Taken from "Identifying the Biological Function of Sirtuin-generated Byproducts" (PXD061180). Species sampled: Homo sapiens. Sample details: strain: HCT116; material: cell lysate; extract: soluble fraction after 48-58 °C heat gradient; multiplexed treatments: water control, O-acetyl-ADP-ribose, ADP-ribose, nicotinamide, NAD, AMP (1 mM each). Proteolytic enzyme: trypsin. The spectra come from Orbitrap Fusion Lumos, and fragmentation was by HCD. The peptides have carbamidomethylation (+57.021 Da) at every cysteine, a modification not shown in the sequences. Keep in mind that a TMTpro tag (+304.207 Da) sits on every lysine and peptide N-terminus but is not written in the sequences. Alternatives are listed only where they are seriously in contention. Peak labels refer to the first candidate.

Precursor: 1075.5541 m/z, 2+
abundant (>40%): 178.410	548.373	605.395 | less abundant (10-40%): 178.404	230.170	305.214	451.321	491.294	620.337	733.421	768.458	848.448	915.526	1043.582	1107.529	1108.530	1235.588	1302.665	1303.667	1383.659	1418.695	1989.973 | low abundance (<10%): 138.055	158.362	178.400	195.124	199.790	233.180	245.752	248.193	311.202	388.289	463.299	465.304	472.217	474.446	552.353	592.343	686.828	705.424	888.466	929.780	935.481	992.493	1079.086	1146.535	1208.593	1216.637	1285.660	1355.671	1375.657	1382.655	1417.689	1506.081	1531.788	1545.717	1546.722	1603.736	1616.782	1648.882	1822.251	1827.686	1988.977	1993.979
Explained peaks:
305.214: cleaved tag
451.321: y(1)
463.299: a(1)
491.294: b(1)
548.373: y(2)
592.343: a(2)
605.395: y(3)
620.337: b(2)
705.424: a(3)
733.421: b(3)
768.458: y(4)
848.448: b(4)
915.526: y(5)
935.481: b(5)
992.493: b(6)
1043.582: y(7)
1107.529: b(7)
1108.530: b(7)+i
1146.535: b(8)-18
1235.588: b(9)
1302.665: y(10)
1382.655: b(10)
1383.659: b(10)+i
1417.689: y(11)
1418.695: y(11)+i
1545.717: b(11)
1546.722: b(11)+i
Ranking:
#1 WELN(deam)SGDGAFYGPK, probability 0.99
Modified residues: deamidation on N4 | Theoretical neutral mass: 2149.0977 Da | Observed mass: 2149.094 Da